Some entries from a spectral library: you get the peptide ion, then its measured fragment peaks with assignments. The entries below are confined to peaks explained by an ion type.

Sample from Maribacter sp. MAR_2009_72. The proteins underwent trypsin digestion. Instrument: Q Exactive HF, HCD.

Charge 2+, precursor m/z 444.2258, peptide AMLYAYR
86.097 / 632 "immonium L/I", 104.053 / 115 "immonium M", 136.075 / 133 "immonium Y", 175.090 / 1000 "a2", 175.117 / 215 "y1", 203.084 / 722 "b2", 235.107 / 73 "int(YA)", 249.159 / 200 "int(LY-CO)",
277.154 / 86 "int(LY)", 316.168 / 72 "b3", 321.156 / 118 "y2-NH3", 338.181 / 64 "y2", 348.190 / 57 "int(LYA)", 392.193 / 75 "y3-NH3", 409.219 / 481 "y3", 572.281 / 819 "y4",
685.365 / 715 "y5"
How sure: near certain